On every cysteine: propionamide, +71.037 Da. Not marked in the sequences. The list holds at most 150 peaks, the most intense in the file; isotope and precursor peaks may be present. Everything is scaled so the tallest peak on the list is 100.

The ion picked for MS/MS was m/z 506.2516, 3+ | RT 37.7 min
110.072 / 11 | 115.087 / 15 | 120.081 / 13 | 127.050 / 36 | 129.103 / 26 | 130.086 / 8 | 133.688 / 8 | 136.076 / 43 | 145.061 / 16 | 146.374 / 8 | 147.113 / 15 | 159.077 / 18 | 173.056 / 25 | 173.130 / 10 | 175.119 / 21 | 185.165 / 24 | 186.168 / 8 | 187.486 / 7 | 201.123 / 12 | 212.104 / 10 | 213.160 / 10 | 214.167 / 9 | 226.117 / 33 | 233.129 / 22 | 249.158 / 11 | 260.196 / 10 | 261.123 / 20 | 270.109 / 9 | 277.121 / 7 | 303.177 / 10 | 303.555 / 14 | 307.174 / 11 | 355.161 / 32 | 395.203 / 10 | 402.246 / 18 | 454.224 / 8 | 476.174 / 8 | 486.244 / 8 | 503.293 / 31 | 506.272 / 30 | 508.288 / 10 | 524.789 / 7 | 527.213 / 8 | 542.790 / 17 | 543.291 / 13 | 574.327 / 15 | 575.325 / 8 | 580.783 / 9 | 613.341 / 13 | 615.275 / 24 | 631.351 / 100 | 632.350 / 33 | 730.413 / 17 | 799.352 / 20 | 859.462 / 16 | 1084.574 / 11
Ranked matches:
* GDPYPQEVGATVQR (near certain, 99%)
Calculated mass: 1515.7318 Da
Intensity explained: 60%
Backbone bonds with an ion: 11 of 13
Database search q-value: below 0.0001
From protein: Ferrochelatase, mitochondrial (FECH, P22600)
Position in protein: 266-279
Observed mass: 1515.733 Da
Fragment matches: 136.076 imm. Y, 145.061 a2, 173.056 b2, 173.130 int. TV-28, 175.119 y1, 201.123 int. TV, 226.117 int. PQ, 233.129 int. PY-28, 261.123 int. PY, 270.109 b3, 303.177 y2, 307.174 y6-18^2, 355.161 int. PQE, 402.246 y3, 503.293 y4, 542.790 y10^2, 543.291 y10^2+i, 574.327 y5, 575.325 y5+i, 613.341 y6-18, 615.275 int. PYPQE, 631.351 y6, 632.350 y6+i, 730.413 y7, 859.462 y8, 1084.574 y10

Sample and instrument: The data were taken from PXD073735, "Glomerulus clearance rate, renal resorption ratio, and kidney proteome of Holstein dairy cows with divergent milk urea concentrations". organism=Bos taurus. Sample conditions: strain: German Holstein; material: kidney cortex and medulla; medium: total mixed ration, 15% crude protein. Proteins were proteolysed with trypsin. The instrument was Q Exactive HF.